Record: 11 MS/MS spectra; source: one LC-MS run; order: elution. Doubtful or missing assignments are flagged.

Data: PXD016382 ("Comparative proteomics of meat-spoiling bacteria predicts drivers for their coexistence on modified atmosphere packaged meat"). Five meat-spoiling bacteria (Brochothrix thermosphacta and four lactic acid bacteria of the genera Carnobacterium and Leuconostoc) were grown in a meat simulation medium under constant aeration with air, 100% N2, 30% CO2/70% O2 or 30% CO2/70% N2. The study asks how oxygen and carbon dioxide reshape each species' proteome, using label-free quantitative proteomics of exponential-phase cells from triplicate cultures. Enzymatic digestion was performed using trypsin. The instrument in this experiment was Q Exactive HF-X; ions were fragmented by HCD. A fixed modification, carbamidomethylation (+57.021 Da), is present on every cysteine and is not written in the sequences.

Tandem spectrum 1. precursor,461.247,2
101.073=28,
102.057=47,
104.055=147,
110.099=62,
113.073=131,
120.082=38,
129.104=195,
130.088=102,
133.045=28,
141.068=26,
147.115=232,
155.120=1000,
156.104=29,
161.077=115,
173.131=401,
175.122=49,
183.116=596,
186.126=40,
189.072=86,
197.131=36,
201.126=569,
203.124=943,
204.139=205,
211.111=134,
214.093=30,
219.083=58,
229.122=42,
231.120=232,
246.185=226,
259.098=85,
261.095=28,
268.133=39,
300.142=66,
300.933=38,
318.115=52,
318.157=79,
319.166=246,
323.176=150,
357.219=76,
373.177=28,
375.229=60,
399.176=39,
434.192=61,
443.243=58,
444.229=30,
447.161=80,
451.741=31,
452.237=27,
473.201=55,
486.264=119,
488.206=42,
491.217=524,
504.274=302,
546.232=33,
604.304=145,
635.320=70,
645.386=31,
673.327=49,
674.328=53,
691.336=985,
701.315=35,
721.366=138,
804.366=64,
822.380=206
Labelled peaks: {"147.115": "y1", "721.366": "y6", "201.126": "b2", "130.088": "y1-17", "373.177": "y3-17", "486.264": "y4-17", "183.116": "b2-18", "173.131": "a2", "452.237": "precursor-18^2", "104.055": "immonium M"}
Suggested sequence: TVSMINEK
Assignment confidence: fair, 75%
Neutral mass: 920.479 Da

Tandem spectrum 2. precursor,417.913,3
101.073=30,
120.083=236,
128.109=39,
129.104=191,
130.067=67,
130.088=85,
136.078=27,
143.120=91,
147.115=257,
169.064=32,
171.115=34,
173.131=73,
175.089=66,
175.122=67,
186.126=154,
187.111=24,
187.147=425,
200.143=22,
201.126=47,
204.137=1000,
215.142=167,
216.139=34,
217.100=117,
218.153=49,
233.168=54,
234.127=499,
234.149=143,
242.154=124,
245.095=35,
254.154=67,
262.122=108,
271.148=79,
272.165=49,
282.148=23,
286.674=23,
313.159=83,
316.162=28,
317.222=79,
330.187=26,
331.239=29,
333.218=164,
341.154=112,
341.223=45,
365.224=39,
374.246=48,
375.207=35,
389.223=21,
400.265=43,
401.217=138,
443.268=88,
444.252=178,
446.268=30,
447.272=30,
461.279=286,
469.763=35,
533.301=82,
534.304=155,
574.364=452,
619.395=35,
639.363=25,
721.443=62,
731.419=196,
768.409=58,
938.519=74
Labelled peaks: {"147.115": "y1", "639.363": "y5", "768.409": "y6", "938.519": "y8", "469.763": "y8^2", "201.126": "b2", "129.104": "y1-18", "130.088": "y1-17", "173.131": "a2", "101.073": "immonium Q"}
Suggested sequence: VTIGIENQHIK
Assignment confidence: good, 90%
Intensity explained: 12%; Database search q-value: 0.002; Neutral mass: 1250.717 Da

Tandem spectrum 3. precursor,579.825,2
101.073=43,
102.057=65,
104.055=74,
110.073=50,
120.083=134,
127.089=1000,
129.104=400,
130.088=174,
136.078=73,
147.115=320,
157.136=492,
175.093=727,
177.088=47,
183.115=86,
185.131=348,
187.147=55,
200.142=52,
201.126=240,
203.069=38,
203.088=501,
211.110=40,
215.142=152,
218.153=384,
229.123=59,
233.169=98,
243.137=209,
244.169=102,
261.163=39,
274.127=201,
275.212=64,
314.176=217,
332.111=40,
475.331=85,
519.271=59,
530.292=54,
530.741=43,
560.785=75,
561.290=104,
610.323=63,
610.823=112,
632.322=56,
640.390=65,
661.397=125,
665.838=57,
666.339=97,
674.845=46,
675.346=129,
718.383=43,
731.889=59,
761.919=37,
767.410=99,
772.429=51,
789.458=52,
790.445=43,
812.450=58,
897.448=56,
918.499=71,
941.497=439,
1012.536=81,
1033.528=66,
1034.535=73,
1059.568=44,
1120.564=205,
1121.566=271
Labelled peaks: {"147.115": "y1", "218.153": "y2", "1059.568": "y9", "530.292": "y9^2", "640.390": "b6", "941.497": "b8", "1012.536": "b9", "130.088": "y1-17", "200.142": "y2-18", "201.126": "y2-17", "129.104": "a2"}
Suggested sequence: VGVIRDWDAK
Assignment confidence: good, 90%
Intensity explained: 24%; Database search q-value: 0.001; Neutral mass: 1157.635 Da
Likely interfering peptide: AMAIEVSDEQGESLKK/3 at m/z 578.97, with b2 203.088, b3 274.127, y2 275.212, y4 475.331, y6 661.397, y7 789.458, y8 918.499, y9 1033.528, y10 1120.564

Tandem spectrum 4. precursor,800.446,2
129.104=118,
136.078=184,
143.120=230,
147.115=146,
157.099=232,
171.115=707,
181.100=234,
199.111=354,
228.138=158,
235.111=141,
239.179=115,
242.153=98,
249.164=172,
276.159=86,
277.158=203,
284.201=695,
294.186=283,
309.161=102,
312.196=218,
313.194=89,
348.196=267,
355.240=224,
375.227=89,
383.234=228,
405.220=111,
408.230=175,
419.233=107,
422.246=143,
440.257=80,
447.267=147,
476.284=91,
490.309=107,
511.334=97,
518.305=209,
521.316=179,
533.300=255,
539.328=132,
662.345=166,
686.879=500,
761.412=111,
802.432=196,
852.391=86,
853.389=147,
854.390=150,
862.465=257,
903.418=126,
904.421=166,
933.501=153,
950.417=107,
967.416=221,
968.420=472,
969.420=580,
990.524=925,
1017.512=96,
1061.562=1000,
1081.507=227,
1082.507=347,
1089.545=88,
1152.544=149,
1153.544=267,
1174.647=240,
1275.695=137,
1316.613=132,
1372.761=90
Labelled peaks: {"147.115": "y1", "276.159": "y2", "375.227": "y3", "476.284": "y4", "533.300": "y5", "662.345": "y6", "761.412": "y7", "862.465": "y8", "933.501": "y9", "990.524": "y10", "1061.562": "y11", "1174.647": "y12", "1275.695": "y13", "1372.761": "y14", "686.879": "y14^2", "157.099": "b2", "228.138": "b3", "539.328": "b6", "408.230": "b5-18", "521.316": "b6-18", "129.104": "a2", "511.334": "a6", "242.153": "int(IAG)", "294.186": "int(PTI-18)", "312.196": "int(PTI)", "313.194": "int(IAGA)", "383.234": "int(APTI)", "440.257": "int(PTIAG)"}
Suggested sequence: VGAPTIAGATVEGTVEK
Assignment confidence: firm, 99%
Intensity explained: 44%; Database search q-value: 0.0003; Neutral mass: 1598.877 Da

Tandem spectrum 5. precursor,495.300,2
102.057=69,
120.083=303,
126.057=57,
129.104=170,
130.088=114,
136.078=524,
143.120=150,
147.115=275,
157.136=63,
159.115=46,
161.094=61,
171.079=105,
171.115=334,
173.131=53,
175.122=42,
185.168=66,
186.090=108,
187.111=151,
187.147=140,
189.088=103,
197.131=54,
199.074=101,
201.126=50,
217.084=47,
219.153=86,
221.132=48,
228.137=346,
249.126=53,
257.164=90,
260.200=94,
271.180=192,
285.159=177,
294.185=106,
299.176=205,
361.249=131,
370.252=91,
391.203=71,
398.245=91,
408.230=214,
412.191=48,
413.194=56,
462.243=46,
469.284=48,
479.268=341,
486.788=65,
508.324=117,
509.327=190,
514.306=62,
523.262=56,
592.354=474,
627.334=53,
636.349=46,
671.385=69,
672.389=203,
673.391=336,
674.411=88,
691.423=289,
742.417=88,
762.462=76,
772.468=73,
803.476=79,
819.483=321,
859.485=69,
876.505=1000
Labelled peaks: {"147.115": "y1", "294.185": "y2", "408.230": "y3", "479.268": "y4", "592.354": "y5", "691.423": "y6", "762.462": "y7", "819.483": "y8", "876.505": "y9", "171.115": "b2", "228.137": "b3", "299.176": "b4", "398.245": "b5", "129.104": "y1-18", "130.088": "y1-17", "391.203": "y3-17", "462.243": "y4-17", "859.485": "y9-17", "143.120": "a2", "271.180": "a4", "370.252": "a5", "486.788": "precursor-17^2", "186.090": "int(AN)", "285.159": "int(GGAV)", "120.083": "immonium F"}
Suggested sequence: IGGAVLANFK
Assignment confidence: firm, 99%
Intensity explained: 59%; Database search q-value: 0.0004; Neutral mass: 988.585 Da

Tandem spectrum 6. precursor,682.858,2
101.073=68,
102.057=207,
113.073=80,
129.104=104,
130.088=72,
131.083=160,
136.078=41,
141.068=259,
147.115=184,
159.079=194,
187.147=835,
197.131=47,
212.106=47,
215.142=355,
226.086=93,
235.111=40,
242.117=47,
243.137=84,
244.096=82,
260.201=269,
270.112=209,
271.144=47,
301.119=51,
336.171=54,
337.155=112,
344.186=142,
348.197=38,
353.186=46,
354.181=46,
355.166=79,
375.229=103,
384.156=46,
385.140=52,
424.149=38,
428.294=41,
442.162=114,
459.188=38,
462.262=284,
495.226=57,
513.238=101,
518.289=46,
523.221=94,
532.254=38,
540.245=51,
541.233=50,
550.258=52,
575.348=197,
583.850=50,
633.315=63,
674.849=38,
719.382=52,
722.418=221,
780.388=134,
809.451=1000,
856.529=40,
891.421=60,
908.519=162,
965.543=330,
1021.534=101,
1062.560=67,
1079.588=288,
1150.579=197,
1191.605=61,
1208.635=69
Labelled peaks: {"147.115": "y1", "518.289": "y4", "633.315": "y5", "780.388": "y6", "1021.534": "y8", "1150.579": "y9", "215.142": "b2", "344.186": "b3", "129.104": "y1-18", "130.088": "y1-17", "891.421": "y7-17", "197.131": "b2-18", "187.147": "a2", "101.073": "immonium Q", "102.057": "immonium E"}
Suggested sequence: TIELQFDELEK
Assignment confidence: good, 95%
Intensity explained: 31%; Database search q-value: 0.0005; Neutral mass: 1363.701 Da
Likely interfering peptide: GTENGVSFLSDLK/2 at m/z 683.85, with b2 159.079, y2 260.201, y3 375.229, b5 459.188, y4 462.262, y5 575.348, y6 722.418, y7 809.451, y8 908.519, y9 965.543, y10 1079.588, y11 1208.635

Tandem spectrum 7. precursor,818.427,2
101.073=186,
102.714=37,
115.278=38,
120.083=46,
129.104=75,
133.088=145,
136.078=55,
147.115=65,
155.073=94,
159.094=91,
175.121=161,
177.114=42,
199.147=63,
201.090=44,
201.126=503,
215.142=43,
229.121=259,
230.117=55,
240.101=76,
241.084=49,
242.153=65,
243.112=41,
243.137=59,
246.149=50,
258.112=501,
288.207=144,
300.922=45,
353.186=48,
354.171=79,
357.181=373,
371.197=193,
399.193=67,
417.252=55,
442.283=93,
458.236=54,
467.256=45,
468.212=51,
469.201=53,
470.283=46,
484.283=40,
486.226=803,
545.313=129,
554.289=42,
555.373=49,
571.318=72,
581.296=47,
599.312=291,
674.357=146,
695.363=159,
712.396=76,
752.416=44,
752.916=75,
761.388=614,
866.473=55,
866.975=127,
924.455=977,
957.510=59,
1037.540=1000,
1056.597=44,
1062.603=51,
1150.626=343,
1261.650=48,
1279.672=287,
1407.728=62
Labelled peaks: {"175.121": "y1", "288.207": "y2", "417.252": "y3", "545.313": "y4", "674.357": "y5", "761.388": "y6", "924.455": "y7", "1037.540": "y8", "1150.626": "y9", "1279.672": "y10", "1407.728": "y11", "229.121": "b2", "357.181": "b3", "486.226": "b4", "599.312": "b5", "712.396": "b6", "1261.650": "y10-18", "468.212": "b4-18", "469.201": "b4-17", "581.296": "b5-18", "201.126": "a2", "571.318": "a5", "215.142": "int(EI-28)", "230.117": "int(QE-28)", "240.101": "int(QE-18)", "242.153": "int(IQ)", "243.137": "int(EI)", "258.112": "int(QE)", "353.186": "int(IQE-18)", "371.197": "int(IQE)", "484.283": "int(IQEI)", "101.073": "immonium Q", "136.078": "immonium Y"}
Suggested sequence: DIQEILYSEQELR
Assignment confidence: firm, 99%
Intensity explained: 80%; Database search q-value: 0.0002; Neutral mass: 1634.839 Da

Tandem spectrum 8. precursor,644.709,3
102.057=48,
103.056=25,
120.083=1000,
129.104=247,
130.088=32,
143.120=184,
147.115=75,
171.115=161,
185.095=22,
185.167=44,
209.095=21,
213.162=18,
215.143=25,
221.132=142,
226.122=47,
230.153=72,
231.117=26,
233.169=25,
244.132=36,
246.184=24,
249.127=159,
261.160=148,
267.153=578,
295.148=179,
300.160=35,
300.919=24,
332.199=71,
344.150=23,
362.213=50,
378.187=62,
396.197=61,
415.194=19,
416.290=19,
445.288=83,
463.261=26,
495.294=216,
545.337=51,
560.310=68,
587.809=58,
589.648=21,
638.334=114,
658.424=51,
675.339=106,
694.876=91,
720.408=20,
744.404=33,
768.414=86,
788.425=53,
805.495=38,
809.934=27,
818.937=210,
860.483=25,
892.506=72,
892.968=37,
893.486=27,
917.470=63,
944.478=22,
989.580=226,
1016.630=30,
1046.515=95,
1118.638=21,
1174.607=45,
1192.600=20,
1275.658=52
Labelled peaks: {"147.115": "y1", "1016.630": "y9", "860.483": "y15^2", "213.162": "b2", "1275.658": "b11", "638.334": "b11^2", "694.876": "b12^2", "893.486": "b16^2", "129.104": "y1-18", "130.088": "y1-17", "185.167": "a2", "102.057": "immonium E"}
Suggested sequence: VLDMLSEKPYVINLGLK
Assignment confidence: good, 85%
Intensity explained: 14%; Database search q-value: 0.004; Neutral mass: 1931.105 Da

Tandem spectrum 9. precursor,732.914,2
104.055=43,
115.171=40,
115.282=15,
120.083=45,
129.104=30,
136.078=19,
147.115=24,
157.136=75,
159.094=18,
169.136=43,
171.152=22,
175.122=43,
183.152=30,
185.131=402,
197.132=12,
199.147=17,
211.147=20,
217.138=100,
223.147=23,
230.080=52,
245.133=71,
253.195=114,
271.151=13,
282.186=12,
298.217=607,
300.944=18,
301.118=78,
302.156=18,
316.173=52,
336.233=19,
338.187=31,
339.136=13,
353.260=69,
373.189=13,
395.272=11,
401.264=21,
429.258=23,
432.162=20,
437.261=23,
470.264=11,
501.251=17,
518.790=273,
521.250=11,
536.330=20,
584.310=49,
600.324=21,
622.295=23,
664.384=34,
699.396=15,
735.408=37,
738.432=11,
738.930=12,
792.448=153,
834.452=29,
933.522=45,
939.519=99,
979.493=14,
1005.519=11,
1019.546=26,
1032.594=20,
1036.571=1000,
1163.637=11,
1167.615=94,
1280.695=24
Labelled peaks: {"175.122": "y1", "338.187": "y2", "437.261": "y3", "536.330": "y4", "664.384": "y5", "792.448": "y7", "939.519": "y8", "470.264": "y8^2", "1036.571": "y9", "518.790": "y9^2", "1167.615": "y10", "584.310": "y10^2", "1280.695": "y11", "185.131": "b2", "298.217": "b3", "429.258": "b4", "1019.546": "y9-17", "157.136": "a2", "401.264": "a4", "171.152": "int(VV-28)", "199.147": "int(VV)", "217.138": "int(LM-28)", "245.133": "int(LM)", "302.156": "int(PFG)", "316.173": "int(ALM)", "373.189": "int(PFGA)", "501.251": "int(PFGAQ)", "600.324": "int(PFGAQV)", "104.055": "immonium M", "120.083": "immonium F", "136.078": "immonium Y"}
Suggested sequence: LALMPFGAQVVYR
Assignment confidence: firm, 99%
Intensity explained: 79%; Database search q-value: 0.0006; Neutral mass: 1463.813 Da

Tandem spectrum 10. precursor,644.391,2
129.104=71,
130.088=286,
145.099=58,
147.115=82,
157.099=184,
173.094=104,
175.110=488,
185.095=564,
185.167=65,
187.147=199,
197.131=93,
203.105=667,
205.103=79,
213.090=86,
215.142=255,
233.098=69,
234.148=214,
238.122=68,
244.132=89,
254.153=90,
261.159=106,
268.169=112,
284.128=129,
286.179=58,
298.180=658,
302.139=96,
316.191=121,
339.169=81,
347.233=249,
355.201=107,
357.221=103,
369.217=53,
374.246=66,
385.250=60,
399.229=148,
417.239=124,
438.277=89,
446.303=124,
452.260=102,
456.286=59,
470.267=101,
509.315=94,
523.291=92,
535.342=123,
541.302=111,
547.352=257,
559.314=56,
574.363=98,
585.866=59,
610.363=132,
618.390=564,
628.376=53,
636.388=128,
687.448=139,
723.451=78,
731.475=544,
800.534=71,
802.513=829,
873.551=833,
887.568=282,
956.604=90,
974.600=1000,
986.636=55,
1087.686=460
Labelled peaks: {"147.115": "y1", "261.159": "y3", "374.246": "y4", "574.363": "y6", "687.448": "y7", "800.534": "y8", "887.568": "y9", "986.636": "y10", "302.139": "b3", "129.104": "y1-18", "130.088": "y1-17", "244.132": "y3-17", "357.221": "y4-17", "213.090": "b2-18", "284.128": "b3-18", "203.105": "a2"}
Suggested sequence: ETAVSILSLIGGK
Assignment confidence: firm, 99%
Intensity explained: 19%; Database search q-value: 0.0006; Neutral mass: 1286.767 Da

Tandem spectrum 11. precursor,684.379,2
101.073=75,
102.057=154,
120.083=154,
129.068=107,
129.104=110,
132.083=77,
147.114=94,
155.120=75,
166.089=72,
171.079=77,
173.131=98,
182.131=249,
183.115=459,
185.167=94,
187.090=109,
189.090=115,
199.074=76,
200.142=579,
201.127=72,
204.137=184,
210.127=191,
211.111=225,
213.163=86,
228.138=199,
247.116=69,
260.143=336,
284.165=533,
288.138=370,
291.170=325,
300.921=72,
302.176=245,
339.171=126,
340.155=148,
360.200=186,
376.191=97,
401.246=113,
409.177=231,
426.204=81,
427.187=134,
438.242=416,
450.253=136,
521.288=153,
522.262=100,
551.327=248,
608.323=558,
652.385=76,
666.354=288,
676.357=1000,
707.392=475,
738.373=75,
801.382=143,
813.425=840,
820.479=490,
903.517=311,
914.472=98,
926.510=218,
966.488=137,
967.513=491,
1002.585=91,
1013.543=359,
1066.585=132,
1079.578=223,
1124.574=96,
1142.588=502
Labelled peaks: {"450.253": "y4", "521.288": "y5", "608.323": "y6", "707.392": "y7", "820.479": "y8", "967.513": "y9", "1066.585": "y10", "189.090": "b2", "302.176": "b3", "401.246": "b4", "903.517": "y9-64", "1002.585": "y10-64", "171.079": "b2-18", "284.165": "b3-18", "652.385": "precursor-64^2", "360.200": "int(LVM[Oxidation])", "120.083": "immonium F"}
Suggested sequence: STLVM[Oxidation]LVSAFAGR
Assignment confidence: firm, 99%
Intensity explained: 30%; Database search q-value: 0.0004; Neutral mass: 1366.743 Da